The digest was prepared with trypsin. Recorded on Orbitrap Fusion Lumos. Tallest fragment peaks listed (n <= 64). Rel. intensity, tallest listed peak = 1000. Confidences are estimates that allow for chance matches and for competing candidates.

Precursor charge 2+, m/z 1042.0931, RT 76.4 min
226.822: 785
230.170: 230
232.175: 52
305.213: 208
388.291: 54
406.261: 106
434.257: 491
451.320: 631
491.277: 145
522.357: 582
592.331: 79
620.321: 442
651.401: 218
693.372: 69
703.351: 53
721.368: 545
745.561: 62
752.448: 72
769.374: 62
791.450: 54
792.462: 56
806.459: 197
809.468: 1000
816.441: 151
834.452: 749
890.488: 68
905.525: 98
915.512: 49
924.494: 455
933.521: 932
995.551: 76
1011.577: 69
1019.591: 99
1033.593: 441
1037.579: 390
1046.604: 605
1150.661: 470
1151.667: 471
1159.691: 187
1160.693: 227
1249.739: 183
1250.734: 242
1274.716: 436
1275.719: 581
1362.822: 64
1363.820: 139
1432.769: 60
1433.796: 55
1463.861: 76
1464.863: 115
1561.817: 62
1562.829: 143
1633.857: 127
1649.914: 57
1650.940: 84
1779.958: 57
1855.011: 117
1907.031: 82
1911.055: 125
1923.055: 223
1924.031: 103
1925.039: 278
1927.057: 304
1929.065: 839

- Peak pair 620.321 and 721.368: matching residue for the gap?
  The gap comes to 101.047. The residue that fits is threonine (T), residue mass 101.048.

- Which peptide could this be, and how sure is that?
  [TMTpro]-EGETLVLLDGTEAK[TMTpro]
Reliability: 0.99
Other candidates: none found

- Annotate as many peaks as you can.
  451.32 y1 +K[TMTpro]
522.36 y2 +A
651.40 y3 +E
752.45 y4 +T
809.47 y5 +G
924.49 y6 +D
1037.58 y7 +L
1150.66 y8 +L
1249.74 y9 +V
1362.82 y10 +L
1463.86 y11 +T
1649.91 y13 +GE
434.26 b1 +[TMTpro]-E
491.28 b2 +G
620.32 b3 +E
721.37 b4 +T
834.45 b5 +L
933.52 b6 +V
1046.60 b7 +L
1159.69 b8 +L
1274.72 b9 +D
1561.82 b12 +GTE
791.45 y5-H2O
703.35 b4-H2O
816.44 b5-H2O
915.51 b6-H2O
406.26 a1
592.33 a3
693.37 a4
806.46 a5
905.53 a6
305.21 intact tag
1151.67 y8 isotope
1160.69 b8 isotope
1250.73 y9 isotope
1275.72 b9 isotope
1464.86 y11 isotope

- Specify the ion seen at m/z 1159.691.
  It is b8 at m/z 1159.691: the first 8 residues (EGETLVLL), charge 1+.

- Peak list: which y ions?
  y1, y2, y3, y4, y5, y6, y7, y8, y9, y10, y11 and y13.

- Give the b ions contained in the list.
  b1, b2, b3, b4, b5, b6, b7, b8, b9 and b12.

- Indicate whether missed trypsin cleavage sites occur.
  Missed sites: 0.